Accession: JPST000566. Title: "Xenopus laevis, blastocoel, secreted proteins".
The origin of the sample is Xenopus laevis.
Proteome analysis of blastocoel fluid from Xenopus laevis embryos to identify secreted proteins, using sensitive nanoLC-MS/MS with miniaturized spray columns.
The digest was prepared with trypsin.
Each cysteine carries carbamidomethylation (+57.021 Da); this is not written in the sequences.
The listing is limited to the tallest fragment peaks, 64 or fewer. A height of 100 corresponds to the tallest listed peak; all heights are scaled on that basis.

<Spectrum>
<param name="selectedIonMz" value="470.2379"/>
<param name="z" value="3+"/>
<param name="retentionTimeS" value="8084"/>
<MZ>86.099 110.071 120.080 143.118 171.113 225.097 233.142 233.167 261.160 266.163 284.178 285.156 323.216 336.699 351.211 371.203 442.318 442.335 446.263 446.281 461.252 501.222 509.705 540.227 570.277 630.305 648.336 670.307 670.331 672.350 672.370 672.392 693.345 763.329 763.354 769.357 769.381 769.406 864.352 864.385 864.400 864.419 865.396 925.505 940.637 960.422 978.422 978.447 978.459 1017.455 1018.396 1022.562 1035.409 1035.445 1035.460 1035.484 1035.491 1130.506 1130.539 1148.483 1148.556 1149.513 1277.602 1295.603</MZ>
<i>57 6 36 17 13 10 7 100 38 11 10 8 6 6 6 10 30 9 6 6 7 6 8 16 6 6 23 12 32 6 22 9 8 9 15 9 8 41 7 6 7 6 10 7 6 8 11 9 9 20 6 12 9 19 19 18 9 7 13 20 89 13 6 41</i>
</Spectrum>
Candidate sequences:
1) IFLGNTDNYSHK: 99%
PTMs: none; Elemental formula: C63H93N17O20; Calculated mass: 1407.6783 Da; Mass error: +9.6 ppm; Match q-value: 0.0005
Labelled peaks:
ion	m/z
imm L/I	86.099
imm H	110.071
imm F	120.080
internal LG-CO	143.118
internal LG	171.113
internal SH	225.097
a2	233.167
b2	261.160
y2-H2O	266.163
y2	284.178
internal LGN	285.156
y3	371.203
y9-NH3^2	509.705
y5-H2O	630.305
y6	763.329
y7	864.385
y8-H2O	960.422
y8	978.422
y9-H2O	1017.455
y9	1035.445
y10-H2O	1130.539
y10	1148.556
y11-H2O	1277.602
y11	1295.603